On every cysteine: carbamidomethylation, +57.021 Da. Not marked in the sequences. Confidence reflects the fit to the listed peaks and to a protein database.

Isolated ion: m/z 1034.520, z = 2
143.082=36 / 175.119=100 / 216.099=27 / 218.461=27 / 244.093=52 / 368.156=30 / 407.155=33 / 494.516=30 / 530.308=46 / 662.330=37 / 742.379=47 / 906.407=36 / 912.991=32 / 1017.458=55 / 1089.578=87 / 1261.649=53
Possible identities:
1. AAAEANAHAATPHLPDINAGR | very likely, 90%
PTMs: none | Molecular formula: C87H138N30O29 | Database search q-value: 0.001 | Protein's organism: Chlamydomonas reinhardtii
Peaks accounted for:
143.082=36 <b2> / 175.119=100 <y1> / 216.099=27 <unassigned> / 218.461=27 <unassigned> / 244.093=52 <unassigned> / 368.156=30 <unassigned> / 407.155=33 <unassigned> / 494.516=30 <unassigned> / 530.308=46 <y5> / 662.330=37 <unassigned> / 742.379=47 <y7> / 906.407=36 <unassigned> / 912.991=32 <unassigned> / 1017.458=55 <unassigned> / 1089.578=87 <y10> / 1261.649=53 <y12>

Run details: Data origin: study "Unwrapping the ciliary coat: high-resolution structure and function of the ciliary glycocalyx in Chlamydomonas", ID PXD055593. Species sampled: Chlamydomonas reinhardtii. The study characterises the ciliary glycocalyx of Chlamydomonas reinhardtii, whose main component is the mucin-like glycoprotein FMG1B, using cryo-EM, cryo-ET and proteomics, and compares wild type with fmg1b and fmg1a-fmg1b mutants. The runs deposited here are in-source CID LC-MS/MS analyses of isolated cilia from the wild-type strain, used to identify N-glycosites of FMG1B. The sample: strain: M32; genotype: wild type; material: isolated cilia. The proteins underwent trypsin digestion. Tandem mass spectra were obtained on Q Exactive HF by means of HCD fragmentation.